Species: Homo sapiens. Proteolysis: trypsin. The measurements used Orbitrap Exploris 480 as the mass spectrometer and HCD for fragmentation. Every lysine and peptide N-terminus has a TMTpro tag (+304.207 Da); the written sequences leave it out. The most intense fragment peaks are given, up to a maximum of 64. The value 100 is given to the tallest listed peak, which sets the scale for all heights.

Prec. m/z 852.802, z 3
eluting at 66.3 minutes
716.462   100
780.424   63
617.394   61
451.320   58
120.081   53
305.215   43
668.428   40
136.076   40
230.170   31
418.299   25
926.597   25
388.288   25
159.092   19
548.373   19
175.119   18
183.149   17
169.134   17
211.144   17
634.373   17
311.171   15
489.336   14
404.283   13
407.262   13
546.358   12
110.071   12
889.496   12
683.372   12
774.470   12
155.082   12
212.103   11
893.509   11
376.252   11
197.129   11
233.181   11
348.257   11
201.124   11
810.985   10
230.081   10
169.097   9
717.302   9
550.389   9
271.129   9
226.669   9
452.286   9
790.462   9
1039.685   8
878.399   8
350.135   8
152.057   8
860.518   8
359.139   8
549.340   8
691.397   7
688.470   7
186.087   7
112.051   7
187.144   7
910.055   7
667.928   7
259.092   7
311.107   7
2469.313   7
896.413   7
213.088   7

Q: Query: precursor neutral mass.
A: It is 2555.384 Da, since (m/z − 1.00728) × 3 gives that value.

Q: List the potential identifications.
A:
- AIGAVPLIQGEYM[Oxidation]IPCEK | 99%

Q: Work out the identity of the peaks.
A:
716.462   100 b_5
780.424   63 y_4
617.394   61 b_4
451.320   58 y_1
120.081   53 unassigned
305.215   43 whole tag
668.428   40 unassigned
136.076   40 Imm-Y
230.170   31 unassigned
418.299   25 unassigned
926.597   25 b_7
388.288   25 unassigned
159.092   19 unassigned
548.373   19 unassigned
175.119   18 unassigned
183.149   17 unassigned
169.134   17 unassigned
211.144   17 unassigned
634.373   17 unassigned
311.171   15 unassigned
489.336   14 b_2
404.283   13 unassigned
407.262   13 unassigned
546.358   12 b_3
110.071   12 unassigned
889.496   12 unassigned
683.372   12 y_3
774.470   12 unassigned
155.082   12 unassigned
212.103   11 unassigned
893.509   11 y_5
376.252   11 b_1
197.129   11 unassigned
233.181   11 unassigned
348.257   11 a_1
201.124   11 unassigned
810.985   10 unassigned
230.081   10 unassigned
169.097   9 unassigned
717.302   9 unassigned
550.389   9 unassigned
271.129   9 unassigned
226.669   9 unassigned
452.286   9 internal-PLIQ
790.462   9 unassigned
1039.685   8 b_8
878.399   8 unassigned
350.135   8 internal-GEY
152.057   8 unassigned
860.518   8 unassigned
359.139   8 unassigned
549.340   8 unassigned
691.397   7 unassigned
688.470   7 a_5
186.087   7 unassigned
112.051   7 unassigned
187.144   7 unassigned
910.055   7 unassigned
667.928   7 unassigned
259.092   7 unassigned
311.107   7 unassigned
2469.313   7 unassigned
896.413   7 unassigned
213.088   7 unassigned

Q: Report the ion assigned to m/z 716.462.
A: m/z 716.462 corresponds to b_5, i.e. the first 5 residues (AIGAV), charge 1+.

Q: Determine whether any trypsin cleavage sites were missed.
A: No missed sites.

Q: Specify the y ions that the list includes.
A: y1, y3, y4 and y5.

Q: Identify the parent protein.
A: Cathepsin D (CTSD, P07339), residues 314 to 331.